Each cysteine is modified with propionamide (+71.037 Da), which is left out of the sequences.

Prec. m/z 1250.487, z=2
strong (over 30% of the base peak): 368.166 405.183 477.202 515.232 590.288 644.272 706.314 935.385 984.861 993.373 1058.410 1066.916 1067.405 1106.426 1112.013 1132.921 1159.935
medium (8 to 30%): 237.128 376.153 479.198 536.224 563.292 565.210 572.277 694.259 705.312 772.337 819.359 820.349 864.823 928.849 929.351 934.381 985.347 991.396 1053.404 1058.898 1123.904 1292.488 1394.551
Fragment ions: 237.128 y2 +AF; 368.166 y3 +M; 515.232 y4 +F; 644.272 y5 +E; 772.337 y6 +Q; 1394.551 y11; 376.153 b3 +VM[Oxidation]E; 477.202 b4 +T; 590.288 b5 +L; 705.312 b6 +D; 819.359 b7 +N; 934.381 b8 +D; 991.396 b9 +G; 1106.426 b10 +D; 1292.488 b12 +GE; 572.277 b5-H2O; 479.198 int EFMA; 565.210 int CDFQ
Proposed peptide: VM[Oxidation]ETLDNDGDGECDFQEFMAF
Reliability: 99%
Calculated mass: 2498.9552 Da
Matched intensity: 42%
Backbone bonds with an ion: 14 of 20
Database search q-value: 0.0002
Protein match: Protein S100-B (S100B, P04271)
Species: Homo sapiens
Precursor neutral mass: 2498.959 Da
Specificity: one end was not made by the enzyme

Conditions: In terms of species, the sample is from Homo sapiens. Recorded for this sample: material: cerebral cortex; clinical group: Alzheimer disease; extract: sarkosyl-insoluble fraction. Digestion of the proteins employed trypsin. Tandem mass spectra were obtained on timsTOF Pro.